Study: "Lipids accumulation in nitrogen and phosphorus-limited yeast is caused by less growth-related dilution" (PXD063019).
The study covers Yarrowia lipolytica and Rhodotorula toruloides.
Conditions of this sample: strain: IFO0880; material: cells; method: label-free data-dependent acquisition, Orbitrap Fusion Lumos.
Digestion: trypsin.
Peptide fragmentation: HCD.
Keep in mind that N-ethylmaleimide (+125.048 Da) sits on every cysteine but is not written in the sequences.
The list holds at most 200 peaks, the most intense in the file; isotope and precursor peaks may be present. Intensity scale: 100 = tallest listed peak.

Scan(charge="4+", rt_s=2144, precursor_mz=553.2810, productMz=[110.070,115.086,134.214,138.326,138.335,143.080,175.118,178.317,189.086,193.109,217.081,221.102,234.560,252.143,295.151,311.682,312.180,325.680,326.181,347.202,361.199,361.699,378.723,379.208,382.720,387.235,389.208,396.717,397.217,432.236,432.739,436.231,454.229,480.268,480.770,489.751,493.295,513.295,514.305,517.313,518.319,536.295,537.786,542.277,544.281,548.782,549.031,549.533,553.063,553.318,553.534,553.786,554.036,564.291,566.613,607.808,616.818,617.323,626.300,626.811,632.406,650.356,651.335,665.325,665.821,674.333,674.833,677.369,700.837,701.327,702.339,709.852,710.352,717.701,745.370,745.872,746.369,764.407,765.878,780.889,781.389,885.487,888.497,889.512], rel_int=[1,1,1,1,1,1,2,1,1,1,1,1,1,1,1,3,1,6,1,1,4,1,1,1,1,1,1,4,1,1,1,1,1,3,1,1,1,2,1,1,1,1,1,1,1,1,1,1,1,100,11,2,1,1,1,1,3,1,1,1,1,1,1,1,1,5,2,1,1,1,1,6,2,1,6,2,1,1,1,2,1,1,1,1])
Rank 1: RWLGHAAAN(+0.98)GTDADRETIVR
Confidence: 0.99
Intensity explained: 35%
Backbone bonds with an ion: 11 of 19
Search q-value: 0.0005
Protein: acetylglutamate kinase (FGENESH: predicted gene_10.67, A0A0K3CIA0)
Protein positions: 63-82
Species: Rhodotorula toruloides
Neutral mass: 2209.095 Da
Order taken from the database: R1-G4, G10-T11, R15-V19
Peak identities: y13++ (709.852), b5++ (325.680), y14++ (745.370), y12++ (674.333), b6++ (361.199), b7++ (396.717), y11++ (616.818), y8++ (480.268), y15++ (780.889), y1 (175.118), b4 (513.295), y13++ isotope (710.352), y14++ isotope (745.872), y12++ isotope (674.833), b8++ (432.236), H immonium (110.070), b5 (650.356), y15++ isotope (781.389), precursor-NH3++++ (549.031), precursor-H2O++++ (548.782), y11++ isotope (617.323), b12++ (626.300), b9++ (489.751), b5++ isotope (326.181), b7++ isotope (397.217), y6++ (387.235), y8++ isotope (480.770), b6++ isotope (361.699), internal TD (217.081), y12-NH3++ (665.821), y16+++ (566.613), internal LGHA (379.208), internal TD-CO (189.086), y12-H2O++ (665.325), internal AA-CO (115.086), b8++ isotope (432.739), y14++ 2nd isotope (746.369), internal AA (143.080), y11-H2O++ (607.808), y13-NH3++ (701.327), y7-NH3++ (436.231), y7 (888.497), y9++ (537.786), y13-H2O++ (700.837), y6-NH3++ (378.723)